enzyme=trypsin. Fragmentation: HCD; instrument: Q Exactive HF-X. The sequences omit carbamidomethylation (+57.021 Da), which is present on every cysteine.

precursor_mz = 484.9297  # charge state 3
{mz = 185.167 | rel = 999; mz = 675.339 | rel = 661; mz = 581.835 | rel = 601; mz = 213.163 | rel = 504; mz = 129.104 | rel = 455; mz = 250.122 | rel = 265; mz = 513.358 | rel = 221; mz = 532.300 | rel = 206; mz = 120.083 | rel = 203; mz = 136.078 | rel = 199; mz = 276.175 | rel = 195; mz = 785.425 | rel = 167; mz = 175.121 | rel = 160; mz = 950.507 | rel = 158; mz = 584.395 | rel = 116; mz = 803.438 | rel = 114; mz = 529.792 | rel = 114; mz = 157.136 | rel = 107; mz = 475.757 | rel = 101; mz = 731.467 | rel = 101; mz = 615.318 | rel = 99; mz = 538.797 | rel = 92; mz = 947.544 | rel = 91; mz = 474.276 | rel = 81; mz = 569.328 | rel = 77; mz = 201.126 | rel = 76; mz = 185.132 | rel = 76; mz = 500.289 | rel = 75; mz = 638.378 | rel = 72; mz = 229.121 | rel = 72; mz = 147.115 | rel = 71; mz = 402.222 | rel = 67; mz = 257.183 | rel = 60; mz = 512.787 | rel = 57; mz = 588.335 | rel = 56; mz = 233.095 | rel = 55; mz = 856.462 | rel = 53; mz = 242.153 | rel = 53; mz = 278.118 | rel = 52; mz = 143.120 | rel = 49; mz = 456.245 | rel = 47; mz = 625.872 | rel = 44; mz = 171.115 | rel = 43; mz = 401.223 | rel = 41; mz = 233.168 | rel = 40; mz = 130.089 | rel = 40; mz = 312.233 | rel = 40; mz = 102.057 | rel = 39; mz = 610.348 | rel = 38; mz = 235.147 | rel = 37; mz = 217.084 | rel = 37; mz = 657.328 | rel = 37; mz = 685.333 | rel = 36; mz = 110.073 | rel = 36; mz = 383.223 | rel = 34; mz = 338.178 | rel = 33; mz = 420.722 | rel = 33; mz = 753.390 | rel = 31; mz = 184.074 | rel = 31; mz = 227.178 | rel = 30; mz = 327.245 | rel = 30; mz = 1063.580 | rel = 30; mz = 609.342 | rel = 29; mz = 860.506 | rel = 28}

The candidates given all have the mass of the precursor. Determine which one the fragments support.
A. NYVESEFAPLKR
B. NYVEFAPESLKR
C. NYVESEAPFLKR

Candidate A: NYVESEFAPLKR. Matched b and y ions per candidate: 11 for A, 6 for B and 8 for C.

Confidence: confident
Labelled peaks: y1 +R at 175.121, y4 +PLK at 513.358, y4++ at 257.183, y5 +A at 584.395, y6 +F at 731.467, y7 +E at 860.506, y8 +S at 947.544, y8++ at 474.276, y9++ +E at 538.797, y10++ +V at 588.335, b2 +NY at 278.118, y9-H2O++ at 529.792, a2 at 250.122, E immonium at 102.057, F immonium at 120.083, Y immonium at 136.078